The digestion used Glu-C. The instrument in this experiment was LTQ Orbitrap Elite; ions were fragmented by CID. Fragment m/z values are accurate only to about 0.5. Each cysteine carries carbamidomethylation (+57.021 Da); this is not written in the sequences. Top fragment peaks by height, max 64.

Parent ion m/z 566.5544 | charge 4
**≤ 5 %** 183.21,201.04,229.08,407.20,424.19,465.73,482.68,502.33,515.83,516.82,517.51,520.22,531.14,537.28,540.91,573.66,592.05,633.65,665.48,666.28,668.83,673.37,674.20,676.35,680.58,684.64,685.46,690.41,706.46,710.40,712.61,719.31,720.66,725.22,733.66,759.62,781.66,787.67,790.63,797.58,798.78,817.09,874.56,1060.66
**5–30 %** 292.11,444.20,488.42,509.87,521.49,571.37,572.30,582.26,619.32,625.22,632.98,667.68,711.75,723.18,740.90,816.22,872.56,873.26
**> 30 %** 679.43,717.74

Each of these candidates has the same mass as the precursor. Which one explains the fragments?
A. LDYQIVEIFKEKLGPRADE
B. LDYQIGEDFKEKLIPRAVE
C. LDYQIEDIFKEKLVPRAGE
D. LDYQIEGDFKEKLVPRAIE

It is B, LDYQIGEDFKEKLIPRAVE.

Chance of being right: 0.99
Peak labels:
ion	m/z
b4+	520.22
y5+	571.37
y5+ 13C	572.30
y15+++	582.26
y10++	592.05
y11++	665.48
y17+++	679.43
b6+	690.41
y18+++	717.74
y12++	723.18
y13++	787.67
b13++	790.63
y7+	797.58
y14++	816.22
y15++	872.56